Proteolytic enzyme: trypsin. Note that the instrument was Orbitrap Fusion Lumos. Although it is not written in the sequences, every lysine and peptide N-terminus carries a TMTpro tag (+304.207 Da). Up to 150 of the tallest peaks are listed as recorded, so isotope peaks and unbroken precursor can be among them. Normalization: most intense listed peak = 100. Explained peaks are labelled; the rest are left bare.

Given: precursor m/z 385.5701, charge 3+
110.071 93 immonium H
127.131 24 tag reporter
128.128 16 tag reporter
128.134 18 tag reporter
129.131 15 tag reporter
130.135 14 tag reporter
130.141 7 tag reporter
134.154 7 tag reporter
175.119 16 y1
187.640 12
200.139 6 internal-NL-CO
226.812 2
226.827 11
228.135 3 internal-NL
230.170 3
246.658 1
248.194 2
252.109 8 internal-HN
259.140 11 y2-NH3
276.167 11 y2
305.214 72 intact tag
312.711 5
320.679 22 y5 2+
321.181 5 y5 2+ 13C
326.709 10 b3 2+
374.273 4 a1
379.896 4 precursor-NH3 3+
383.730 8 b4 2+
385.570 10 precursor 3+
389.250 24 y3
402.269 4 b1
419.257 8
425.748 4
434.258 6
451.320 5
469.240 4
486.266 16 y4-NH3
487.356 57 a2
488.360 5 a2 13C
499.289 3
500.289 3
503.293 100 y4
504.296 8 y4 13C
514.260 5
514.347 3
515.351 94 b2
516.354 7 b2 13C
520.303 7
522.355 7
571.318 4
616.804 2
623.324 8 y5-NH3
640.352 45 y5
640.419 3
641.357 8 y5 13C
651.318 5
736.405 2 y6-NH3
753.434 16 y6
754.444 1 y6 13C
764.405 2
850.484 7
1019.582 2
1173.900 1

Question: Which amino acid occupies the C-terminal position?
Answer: Arginine (R).

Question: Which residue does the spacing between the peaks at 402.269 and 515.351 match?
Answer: The gap amounts to 113.082; the matching residue is leucine or isoleucine (L/I) at residue mass 113.084.

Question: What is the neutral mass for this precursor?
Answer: The calculation (m/z − 1.00728) × 3 returns 1153.688 Da.

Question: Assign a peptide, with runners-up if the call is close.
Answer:
  PLHNLTR, confident

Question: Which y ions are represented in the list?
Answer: y1, y2, y3, y4, y5 and y6.

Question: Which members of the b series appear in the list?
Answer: b1, b2, b3 and b4.